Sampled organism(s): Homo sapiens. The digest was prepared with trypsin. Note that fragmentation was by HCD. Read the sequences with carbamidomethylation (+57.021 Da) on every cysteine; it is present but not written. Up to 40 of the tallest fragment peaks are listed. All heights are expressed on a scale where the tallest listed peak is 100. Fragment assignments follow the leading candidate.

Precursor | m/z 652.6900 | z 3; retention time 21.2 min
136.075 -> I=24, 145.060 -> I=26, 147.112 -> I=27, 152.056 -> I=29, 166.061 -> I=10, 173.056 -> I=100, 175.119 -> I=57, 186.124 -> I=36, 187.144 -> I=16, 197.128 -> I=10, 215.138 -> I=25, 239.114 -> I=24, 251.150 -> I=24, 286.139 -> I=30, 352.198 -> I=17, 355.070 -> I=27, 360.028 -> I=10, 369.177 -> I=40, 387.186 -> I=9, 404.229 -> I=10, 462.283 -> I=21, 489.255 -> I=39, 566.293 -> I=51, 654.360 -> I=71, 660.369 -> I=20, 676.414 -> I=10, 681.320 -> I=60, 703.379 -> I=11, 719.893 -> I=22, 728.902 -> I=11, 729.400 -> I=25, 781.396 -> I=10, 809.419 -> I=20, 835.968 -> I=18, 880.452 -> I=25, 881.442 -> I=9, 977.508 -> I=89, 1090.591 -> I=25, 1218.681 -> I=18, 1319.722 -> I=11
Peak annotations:
ion	m/z
imm(Y)	136.075
a1	145.060
b1	173.056
y1	175.119
int(IT-CO)	187.144
int(IT-H2O)	197.128
int(IT)	215.138
int(HT)	239.114
int(IH)	251.150
b2	286.139
int(TIH)	352.198
b3-H2O	369.177
b3	387.186
y8++	489.255
y4	566.293
y11++	660.369
y5	681.320
y12-H2O++	719.893
y12++	728.902
y6	809.419
y14++	835.968
y7	880.452
y8	977.508
y9	1090.591
y10	1218.681
y11	1319.722
Candidate: (carb)-EITIHTKLPAKDVYER
Est. probability: 99%
Modified residues: carbamylation on the N-terminus
Monoisotopic mass: 1955.0476 Da
Precursor mass error: +0.3 ppm
Protein: Podocalyxin (PODXL, O00592)
Observed mass: 1955.048 Da
Residues whose order the peaks leave open: V13-E15